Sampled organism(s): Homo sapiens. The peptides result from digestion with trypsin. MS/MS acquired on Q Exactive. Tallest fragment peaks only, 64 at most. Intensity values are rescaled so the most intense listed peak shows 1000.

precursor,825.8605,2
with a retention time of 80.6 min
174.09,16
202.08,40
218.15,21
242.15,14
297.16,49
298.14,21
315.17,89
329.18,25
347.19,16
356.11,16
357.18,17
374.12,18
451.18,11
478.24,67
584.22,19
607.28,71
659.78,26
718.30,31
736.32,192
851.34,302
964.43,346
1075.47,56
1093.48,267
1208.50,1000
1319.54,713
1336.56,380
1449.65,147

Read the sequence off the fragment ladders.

The neutral mass is 1649.706 Da for the 2+ precursor at m/z 825.8605.

y ladder, starting at 19.018 for water plus a proton, read from the C-terminus:
y2 218.15: +199.13 = perhaps A + K (order unknown)
y3 347.19: +129.04 = E
y4 478.24: +131.05 = M
y5 607.28: +129.04 = E
y6 736.32: +129.04 = E
y7 851.34: +115.02 = D
y8 964.43: +113.09 = L/I
y9 1093.48: +129.05 = possibly E
y10 1208.50: +115.02 = D
y11 1336.56: +128.06 = Q
y12 1449.65: +113.09 = L/I
The whole peptide (MH+) lies 201.06 above the last y ion, matching perhaps N + S (order unknown)

Start at 1.007 (a proton) and follow the b series from the N-terminus:
b2 202.08: +201.07 = perhaps N + S (order unknown)
b3 315.17: +113.09 = L/I

Partial sequence: {201.07}LQD{129.05}LDEEME{199.13}. Mass does not tell L from I, so L stands for either.

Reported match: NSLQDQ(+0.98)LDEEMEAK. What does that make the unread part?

201.07 Da is NS, whose residues add up to 201.075.
129.05 Da is Q(+0.98), whose residues add up to 129.043.
199.13 Da is AK, whose residues add up to 199.132.
Total: 1649.709 Da calculated, 1649.706 Da from the precursor.

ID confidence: 0.99
Fragment matches: 174.09 -> a2; 202.08 -> b2; 218.15 -> y2; 242.15 -> internal LQ; 297.16 -> b3-H2O; 298.14 -> b3-NH3; 315.17 -> b3; 329.18 -> y3-H2O; 347.19 -> y3; 356.11 -> internal DEE-H2O; 357.18 -> internal LQD; 374.12 -> internal DEE; 478.24 -> y4; 607.28 -> y5; 659.78 -> y11-H2O 2+; 718.30 -> y6-H2O; 736.32 -> y6; 851.34 -> y7; 964.43 -> y8; 1093.48 -> y9; 1208.50 -> y10; 1319.54 -> y11-NH3; 1336.56 -> y11; 1449.65 -> y12